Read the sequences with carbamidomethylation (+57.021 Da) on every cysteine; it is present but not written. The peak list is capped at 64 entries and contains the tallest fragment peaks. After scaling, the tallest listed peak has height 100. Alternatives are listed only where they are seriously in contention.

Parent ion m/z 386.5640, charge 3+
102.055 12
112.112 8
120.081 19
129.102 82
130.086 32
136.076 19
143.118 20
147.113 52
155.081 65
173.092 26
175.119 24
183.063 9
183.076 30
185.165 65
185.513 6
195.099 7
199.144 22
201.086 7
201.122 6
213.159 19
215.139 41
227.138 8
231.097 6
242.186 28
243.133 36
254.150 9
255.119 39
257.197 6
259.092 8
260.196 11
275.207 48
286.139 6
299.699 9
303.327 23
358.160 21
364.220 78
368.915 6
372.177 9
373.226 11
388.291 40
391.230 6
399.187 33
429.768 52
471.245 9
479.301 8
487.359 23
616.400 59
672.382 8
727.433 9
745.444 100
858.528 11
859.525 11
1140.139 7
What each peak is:
y1: 147.113
y2: 275.207
y3: 388.291
y4: 487.359
y5: 616.400
y6: 745.444
y6^2: 373.226
y7: 858.528
y7^2: 429.768
y8^2: 479.301
b2: 201.086
y1-H2O: 129.102
y1-NH3: 130.086
y2-H2O: 257.197
y5-H2O^2: 299.699
y6-H2O: 727.433
y6-H2O^2: 364.220
b2-H2O: 183.076
a1: 102.055
a2: 173.092
internal-VI-CO: 185.165
internal-VI: 213.159
internal-IE-CO: 215.139
internal-EE-CO: 231.097
internal-IK: 242.186
internal-IE: 243.133
internal-EE: 259.092
internal-EEV: 358.160
internal-IEE: 372.177
internal-VIEE: 471.245
y7 M+1: 859.525
Candidate: EAVIEEVIKK
Confidence: 99%
Other contenders: none
Monoisotopic mass: 1156.6703 Da
Share of listed intensity explained: 72%
Bonds covered: 8 of 9
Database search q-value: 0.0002
From protein: S-adenosylmethionine synthase (metK, B9L8D3)
Residues: 199-208
Residues whose order the peaks leave open: E1-A2

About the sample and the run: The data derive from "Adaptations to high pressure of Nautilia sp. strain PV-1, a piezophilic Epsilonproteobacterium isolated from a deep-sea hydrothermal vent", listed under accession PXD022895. The sample was sourced from Nautilia sp. PV-1. Experimental condition: strain: PV-1; material: cells; genome: NZ_CP026530. The peptides come from proteins digested with trypsin. The instrument in this experiment was Q Exactive HF.